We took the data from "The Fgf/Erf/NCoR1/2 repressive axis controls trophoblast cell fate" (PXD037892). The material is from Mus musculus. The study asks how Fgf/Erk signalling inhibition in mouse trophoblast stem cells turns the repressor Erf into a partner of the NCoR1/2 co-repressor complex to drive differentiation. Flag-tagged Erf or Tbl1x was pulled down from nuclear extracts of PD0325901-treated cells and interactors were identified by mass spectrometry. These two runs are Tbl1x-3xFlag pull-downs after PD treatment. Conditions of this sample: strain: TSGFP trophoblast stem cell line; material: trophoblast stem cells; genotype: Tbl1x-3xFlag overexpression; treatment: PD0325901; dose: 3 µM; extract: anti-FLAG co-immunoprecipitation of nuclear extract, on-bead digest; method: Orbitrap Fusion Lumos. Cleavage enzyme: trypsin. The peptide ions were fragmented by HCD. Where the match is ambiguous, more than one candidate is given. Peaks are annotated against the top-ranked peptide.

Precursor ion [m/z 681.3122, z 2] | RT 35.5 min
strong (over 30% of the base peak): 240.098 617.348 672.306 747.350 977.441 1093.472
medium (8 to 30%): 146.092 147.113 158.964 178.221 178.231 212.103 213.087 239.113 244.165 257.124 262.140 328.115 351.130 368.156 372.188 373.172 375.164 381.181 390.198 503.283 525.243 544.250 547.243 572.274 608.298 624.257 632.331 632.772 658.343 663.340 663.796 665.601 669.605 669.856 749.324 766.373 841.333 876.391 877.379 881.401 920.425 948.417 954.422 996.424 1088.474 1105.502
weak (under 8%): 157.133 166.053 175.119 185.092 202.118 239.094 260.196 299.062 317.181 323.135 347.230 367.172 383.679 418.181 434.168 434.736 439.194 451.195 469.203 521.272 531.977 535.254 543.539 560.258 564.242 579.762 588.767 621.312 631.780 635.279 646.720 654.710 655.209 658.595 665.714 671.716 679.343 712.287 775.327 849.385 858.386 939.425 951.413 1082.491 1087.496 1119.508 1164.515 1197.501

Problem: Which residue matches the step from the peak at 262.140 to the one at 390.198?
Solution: That is a gap of 128.058, so it matches glutamine (Q) (residue mass 128.059).

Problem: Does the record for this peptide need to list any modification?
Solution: No, nothing to report.

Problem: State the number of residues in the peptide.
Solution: Residues: 11.

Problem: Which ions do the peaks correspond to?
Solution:
ion	m/z
y1 +K	147.113
y2 +D	262.140
y3 +Q	390.198
y4 +L	503.283
y5 +E	632.331
y6 +D	747.350
y7 +E	876.391
y8 +T	977.441
y9 +Q	1105.502
b2 +QQ	257.124
y3-H2O	372.188
y3-NH3	373.172
y7-H2O	858.386
y9-H2O	1087.496
y9-NH3	1088.474
y9-H2O^2	544.250
b2-H2O	239.113
b2-NH3	240.098
b3-H2O	367.172
b3-NH3	368.156
b4-NH3	469.203
b6-H2O	712.287
b7-H2O	841.333
b8-H2O	954.422
b10-H2O	1197.501
prec-H2O^2	672.306

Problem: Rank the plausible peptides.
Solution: {"QQQTEDELQDK": "99%"}

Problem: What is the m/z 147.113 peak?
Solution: The peak at m/z 147.113 is the ion y1, which here means the last residue (K), charge 1+.

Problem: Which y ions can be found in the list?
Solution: y1, y2, y3, y4, y5, y6, y7, y8 and y9.